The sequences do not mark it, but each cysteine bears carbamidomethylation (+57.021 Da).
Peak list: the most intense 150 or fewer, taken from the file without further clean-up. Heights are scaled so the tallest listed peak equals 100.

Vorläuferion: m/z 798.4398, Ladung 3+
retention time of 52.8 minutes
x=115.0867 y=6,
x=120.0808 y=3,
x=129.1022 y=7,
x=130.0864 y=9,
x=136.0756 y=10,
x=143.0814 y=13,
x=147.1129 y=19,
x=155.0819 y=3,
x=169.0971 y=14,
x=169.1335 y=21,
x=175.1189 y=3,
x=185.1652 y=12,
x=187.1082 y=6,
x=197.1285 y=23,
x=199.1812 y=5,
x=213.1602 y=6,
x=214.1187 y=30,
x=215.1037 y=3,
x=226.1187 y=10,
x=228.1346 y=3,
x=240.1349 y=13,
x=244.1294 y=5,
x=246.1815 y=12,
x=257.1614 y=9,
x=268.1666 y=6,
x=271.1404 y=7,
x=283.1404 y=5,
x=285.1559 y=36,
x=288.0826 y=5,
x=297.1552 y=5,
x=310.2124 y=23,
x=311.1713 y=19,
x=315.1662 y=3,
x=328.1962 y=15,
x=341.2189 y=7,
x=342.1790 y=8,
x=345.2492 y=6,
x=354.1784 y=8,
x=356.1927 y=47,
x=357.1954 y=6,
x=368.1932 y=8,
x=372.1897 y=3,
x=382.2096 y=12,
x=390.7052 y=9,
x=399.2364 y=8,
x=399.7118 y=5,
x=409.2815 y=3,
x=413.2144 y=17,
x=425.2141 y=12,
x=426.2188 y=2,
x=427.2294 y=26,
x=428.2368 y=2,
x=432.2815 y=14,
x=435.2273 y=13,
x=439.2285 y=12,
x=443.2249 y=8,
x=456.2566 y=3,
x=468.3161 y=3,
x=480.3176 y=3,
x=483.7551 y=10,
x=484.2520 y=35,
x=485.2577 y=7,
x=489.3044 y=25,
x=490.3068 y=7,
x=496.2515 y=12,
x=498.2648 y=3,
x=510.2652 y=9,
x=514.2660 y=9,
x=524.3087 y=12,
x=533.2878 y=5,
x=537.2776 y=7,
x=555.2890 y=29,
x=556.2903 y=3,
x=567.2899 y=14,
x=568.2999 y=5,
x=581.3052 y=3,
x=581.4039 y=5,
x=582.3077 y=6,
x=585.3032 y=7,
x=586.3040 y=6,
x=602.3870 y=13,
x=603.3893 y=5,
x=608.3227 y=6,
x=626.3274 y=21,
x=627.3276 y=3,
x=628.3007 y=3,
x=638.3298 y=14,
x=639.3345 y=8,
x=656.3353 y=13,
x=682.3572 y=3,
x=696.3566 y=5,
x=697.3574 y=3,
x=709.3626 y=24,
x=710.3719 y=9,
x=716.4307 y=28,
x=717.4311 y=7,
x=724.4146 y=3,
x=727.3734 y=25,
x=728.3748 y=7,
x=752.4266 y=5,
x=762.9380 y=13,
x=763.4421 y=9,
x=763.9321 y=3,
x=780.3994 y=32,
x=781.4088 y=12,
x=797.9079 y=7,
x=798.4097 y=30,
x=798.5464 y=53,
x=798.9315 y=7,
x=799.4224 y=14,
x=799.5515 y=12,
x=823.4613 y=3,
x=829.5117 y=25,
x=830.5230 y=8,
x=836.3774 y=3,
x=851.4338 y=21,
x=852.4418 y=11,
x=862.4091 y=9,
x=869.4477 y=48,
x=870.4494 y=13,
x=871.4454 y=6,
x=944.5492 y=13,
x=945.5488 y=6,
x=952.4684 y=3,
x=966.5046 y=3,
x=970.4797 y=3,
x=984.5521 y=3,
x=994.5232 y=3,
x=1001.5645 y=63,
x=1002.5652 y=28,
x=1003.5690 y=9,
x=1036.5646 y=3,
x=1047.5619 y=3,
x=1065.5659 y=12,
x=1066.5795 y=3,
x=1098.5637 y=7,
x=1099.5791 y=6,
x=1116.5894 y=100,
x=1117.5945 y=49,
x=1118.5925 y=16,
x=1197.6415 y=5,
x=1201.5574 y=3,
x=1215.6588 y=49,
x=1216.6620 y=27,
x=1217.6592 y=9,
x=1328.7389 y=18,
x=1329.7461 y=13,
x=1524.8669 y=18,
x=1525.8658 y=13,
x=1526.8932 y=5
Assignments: 147.1129: y(1) +K | 246.1815: y(2) +V | 345.2492: y(3) +V | 432.2815: y(4) +S | 489.3044: y(5) +G | 602.3870: y(6) +L | 716.4307: y(7) +N | 829.5117: y(8) +L | 944.5492: y(9) +D | 1001.5645: y(10) +G | 1116.5894: y(11) +D | 1215.6588: y(12) +V | 1328.7389: y(13) +L | 1524.8669: y(15) +PV | 762.9380: y(15)^2 | 143.0814: b(2) +AA | 214.1187: b(3) +A | 285.1559: b(4) +A | 356.1927: b(5) +A | 427.2294: b(6) +A | 484.2520: b(7) +G | 555.2890: b(8) +A | 626.3274: b(9) +A | 727.3734: b(10) +T | 869.4477: b(12) +AA | 966.5046: b(13) +P | 1065.5659: b(14) +V | 129.1022: y(1)-H2O | 130.0864: y(1)-NH3 | 1197.6415: y(12)-H2O | 537.2776: b(8)-H2O | 709.3626: b(10)-H2O | 780.3994: b(11)-H2O | 851.4338: b(12)-H2O | 1047.5619: b(14)-H2O | 115.0867: a(2) | 257.1614: a(4) | 328.1962: a(5) | 399.2364: a(6) | 456.2566: a(7) | 169.0971: int(AP) | 169.1335: int(PV-CO) | 185.1652: int(VL-CO) | 187.1082: int(SV) | 197.1285: int(PV) | 213.1602: int(VL) | 215.1037: int(VD) | 226.1187: int(AAT-H2O) | 228.1346: int(LN) | 240.1349: int(AAP) | 244.1294: int(AAT) | 268.1666: int(APV) | 271.1404: int(AAAG) | 288.0826: int(DGD) | 310.2124: int(PVL) | 315.1662: int(AATA) | 341.2189: int(LNL) | 372.1897: int(NLGS) | 409.2815: int(PVLV) | 524.3087: int(PVLVD) | 357.1954: b(5) M+1 | 428.2368: b(6) M+1 | 485.2577: b(7) M+1 | 490.3068: y(5) M+1 | 556.2903: b(8) M+1 | 603.3893: y(6) M+1 | 627.3276: b(9) M+1 | 710.3719: b(10)-H2O M+1 | 717.4311: y(7) M+1 | 728.3748: b(10) M+1 | 763.4421: y(15)^2 M+1 | 781.4088: b(11)-H2O M+1 | 852.4418: b(12)-H2O M+1 | 870.4494: b(12) M+1 | 871.4454: b(12) M+2 | 945.5488: y(9) M+1 | 1002.5652: y(10) M+1 | 1003.5690: y(10) M+2 | 1117.5945: y(11) M+1 | 1118.5925: y(11) M+2 | 1216.6620: y(12) M+1 | 1217.6592: y(12) M+2 | 1329.7461: y(13) M+1 | 1525.8658: y(15) M+1
Peptide matches:
1) AAAAAAGAATAAPVLVDGDLNLGSVVK: 0.99
Chemical formula: C104H177N29O35
Error: +0.6 ppm
Backbone bonds with an ion: 24 of 26
From protein: Cartilage acidic protein 1 (CRTAC1, Q9NQ79)
Location: 628-654
Order not fixed by the main ion series: none

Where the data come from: Material from Homo sapiens was analysed. Fragmented by HCD.